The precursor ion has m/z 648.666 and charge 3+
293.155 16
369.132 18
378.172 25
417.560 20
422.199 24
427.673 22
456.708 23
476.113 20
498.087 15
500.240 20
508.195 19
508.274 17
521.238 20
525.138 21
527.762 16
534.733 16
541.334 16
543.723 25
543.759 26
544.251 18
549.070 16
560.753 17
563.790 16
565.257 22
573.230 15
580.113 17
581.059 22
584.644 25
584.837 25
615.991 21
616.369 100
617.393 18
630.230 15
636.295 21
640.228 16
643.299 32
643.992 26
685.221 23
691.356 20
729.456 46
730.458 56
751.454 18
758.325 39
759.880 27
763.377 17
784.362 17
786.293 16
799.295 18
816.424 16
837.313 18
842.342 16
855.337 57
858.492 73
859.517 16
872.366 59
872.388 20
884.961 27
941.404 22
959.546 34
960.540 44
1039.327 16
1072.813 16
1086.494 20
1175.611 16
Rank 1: KQEQEDNLTEITNLLR
Probability correct: 0.90
PTMs: none; Calculated mass: 1942.9960 Da; Backbone bonds with an ion: 7 of 15; Neutral mass: 1942.976 Da; Residues the ladder does not order: K1-E5, T12-R16
Peak labels:
b_9^2: 543.759
y_10-H2O^2: 584.837
y_5: 616.369
b_5: 643.299
y_6: 729.456
b_6: 758.325
b_7-NH3: 855.337
y_7: 858.492
b_7: 872.366
y_8: 959.546
b_9: 1086.494

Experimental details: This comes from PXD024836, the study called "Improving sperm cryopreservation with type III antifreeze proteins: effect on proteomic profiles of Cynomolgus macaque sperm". Sample conditions: organism: Macaca fascicularis; material: sperm. Enzyme: trypsin. The mass spectrometer used for acquisition was timsTOF Pro.